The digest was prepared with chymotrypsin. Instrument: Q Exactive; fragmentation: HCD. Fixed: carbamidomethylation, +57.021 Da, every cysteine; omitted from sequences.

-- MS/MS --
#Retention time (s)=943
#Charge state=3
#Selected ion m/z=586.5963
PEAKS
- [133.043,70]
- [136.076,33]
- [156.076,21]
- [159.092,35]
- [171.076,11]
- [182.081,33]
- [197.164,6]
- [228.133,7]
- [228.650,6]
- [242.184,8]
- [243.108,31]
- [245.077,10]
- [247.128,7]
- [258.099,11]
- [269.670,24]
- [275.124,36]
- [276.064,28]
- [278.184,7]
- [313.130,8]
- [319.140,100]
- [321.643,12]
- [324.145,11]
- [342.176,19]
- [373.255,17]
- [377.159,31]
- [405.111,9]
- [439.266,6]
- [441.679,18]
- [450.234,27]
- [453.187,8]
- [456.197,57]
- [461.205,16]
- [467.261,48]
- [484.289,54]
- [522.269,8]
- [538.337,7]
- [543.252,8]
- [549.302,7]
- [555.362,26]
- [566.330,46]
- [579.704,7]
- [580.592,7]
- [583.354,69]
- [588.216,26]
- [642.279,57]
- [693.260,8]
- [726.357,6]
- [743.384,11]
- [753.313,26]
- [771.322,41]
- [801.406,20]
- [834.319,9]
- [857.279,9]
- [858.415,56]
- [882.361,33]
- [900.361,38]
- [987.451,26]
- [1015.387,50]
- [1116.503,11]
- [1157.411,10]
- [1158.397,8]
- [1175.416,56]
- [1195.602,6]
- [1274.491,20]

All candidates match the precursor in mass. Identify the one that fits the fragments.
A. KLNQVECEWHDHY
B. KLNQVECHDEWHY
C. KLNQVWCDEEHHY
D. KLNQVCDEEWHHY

It is D, KLNQVCDEEWHHY. Match counts for b and y ions: 8 for A, 8 for B, 9 for C and 18 for D.

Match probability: 0.99
Marked peaks: {"imm C(cam)": 133.043, "imm Y": 136.076, "imm W": 159.092, "y1+": 182.081, "int(LN)": 228.133, "b2+": 242.184, "int(NQ)": 243.108, "int(DE)": 245.077, "int(HH-CO)": 247.128, "int(HH)": 275.124, "int(CD)": 276.064, "y2+": 319.140, "y4++": 321.643, "int(WH)": 324.145, "int(NQV)": 342.176, "y5-H2O++": 377.159, "y6-H2O++": 441.679, "int(EWH)": 453.187, "y3+": 456.197, "int(WHH)": 461.205, "b4-NH3+": 467.261, "b4+": 484.289, "a5+": 555.362, "b5-NH3+": 566.330, "precursor-H2O+++": 580.592, "b5+": 583.354, "y8++": 588.216, "y4+": 642.279, "y10-NH3++": 693.260, "b6-NH3+": 726.357, "b6+": 743.384, "y5-H2O+": 753.313, "y5+": 771.322, "b7+": 858.415, "y6-H2O+": 882.361, "y6+": 900.361, "b8+": 987.451, "y7+": 1015.387, "b9+": 1116.503, "y8-H2O+": 1157.411, "y8+": 1175.416, "y9+": 1274.491}